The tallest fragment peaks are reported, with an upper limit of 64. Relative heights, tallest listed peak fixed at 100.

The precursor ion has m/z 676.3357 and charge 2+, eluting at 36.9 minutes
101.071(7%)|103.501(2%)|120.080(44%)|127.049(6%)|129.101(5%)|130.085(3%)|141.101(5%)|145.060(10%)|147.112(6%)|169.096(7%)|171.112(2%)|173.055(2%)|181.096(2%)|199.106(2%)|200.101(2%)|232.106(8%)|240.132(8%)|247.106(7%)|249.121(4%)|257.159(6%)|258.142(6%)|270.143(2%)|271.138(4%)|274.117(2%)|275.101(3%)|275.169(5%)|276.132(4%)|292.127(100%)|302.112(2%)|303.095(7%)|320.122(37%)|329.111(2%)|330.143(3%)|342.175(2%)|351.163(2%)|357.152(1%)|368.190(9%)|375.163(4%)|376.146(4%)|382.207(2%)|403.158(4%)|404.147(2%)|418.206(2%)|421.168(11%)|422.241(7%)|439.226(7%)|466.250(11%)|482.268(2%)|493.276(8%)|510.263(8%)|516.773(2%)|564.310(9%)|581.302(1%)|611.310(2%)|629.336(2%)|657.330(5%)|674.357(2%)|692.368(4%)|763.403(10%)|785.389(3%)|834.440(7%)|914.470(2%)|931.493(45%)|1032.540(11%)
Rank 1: [Carbamidomethyl]-DFTPAAQAAFQK
Assignment confidence: 0.75
Other contenders: D[Carbamidomethyl]FTPAAQAAFQK, probability 0.10
Observed mass: 1350.657 Da
Fragment assignments (first sequence): immonium Q = 101.071, immonium F = 120.080, y1-H2O = 129.101, y1-NH3 = 130.085, internal PA-CO = 141.101, a1 = 145.060, y1 = 147.112, internal PA = 169.096, internal TP-CO = 171.112, b1 = 173.055, internal TP-H2O = 181.096, internal TP = 199.106, internal AQ = 200.101, internal PAA = 240.132, internal FT = 249.121, y2-H2O = 257.159, y2-NH3 = 258.142, internal TPA = 270.143, internal AAQ = 271.138, y2 = 275.169, internal FQ = 276.132, a2 = 292.127, b2-H2O = 302.112, b2 = 320.122, internal AAQA = 342.175, internal PAAQ = 368.190, y7^2+ = 382.207, b3-H2O = 403.158, internal QAAF = 418.206, b3 = 421.168, y3 = 422.241, internal PAAQA = 439.226, y9^2+ = 466.250, y4 = 493.276, internal PAAQAA = 510.263, y10^2+ = 516.773, y5 = 564.310, y11-H2O^2+ = 581.302, y6 = 692.368, y7 = 763.403, y8 = 834.440, y9-NH3 = 914.470, y9 = 931.493, y10 = 1032.540

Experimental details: Experimental condition: material: liver. Enzyme: trypsin. Frag. method: HCD.